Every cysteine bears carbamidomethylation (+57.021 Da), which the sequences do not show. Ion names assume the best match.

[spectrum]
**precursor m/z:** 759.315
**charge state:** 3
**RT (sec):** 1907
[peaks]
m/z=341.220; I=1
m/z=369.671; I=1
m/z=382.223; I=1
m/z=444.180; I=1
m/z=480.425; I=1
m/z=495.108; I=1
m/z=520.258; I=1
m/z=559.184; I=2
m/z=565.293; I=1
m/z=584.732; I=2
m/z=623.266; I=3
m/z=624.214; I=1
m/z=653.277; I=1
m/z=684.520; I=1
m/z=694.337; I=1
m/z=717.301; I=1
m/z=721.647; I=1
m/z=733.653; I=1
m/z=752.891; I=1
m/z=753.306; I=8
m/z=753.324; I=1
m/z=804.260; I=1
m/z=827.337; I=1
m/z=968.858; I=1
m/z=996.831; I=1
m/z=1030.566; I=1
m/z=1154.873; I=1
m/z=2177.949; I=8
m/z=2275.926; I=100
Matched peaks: y3 +PPK (341.220); y14^2+ (827.337); b4 (623.266); b8^2+ (559.184); precursor-18^3+ (753.306); precursor (2275.926)
Best hit: ERRT[Phospho]PS[Phospho]DDEEDNLFAPPK
Confidence: possible, 60%
Alternatives: another sequence or form [possible, 40%]
Observed mass: 2274.923 Da

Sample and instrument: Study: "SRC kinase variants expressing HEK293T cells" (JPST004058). The sample originates from Homo sapiens. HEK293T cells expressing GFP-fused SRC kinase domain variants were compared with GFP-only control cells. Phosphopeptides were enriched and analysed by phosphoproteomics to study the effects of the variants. Recorded for this sample: strain: HEK293T; material: cell lysate; extract: TiO2 phosphopeptide enrichment. The proteins had been digested by trypsin.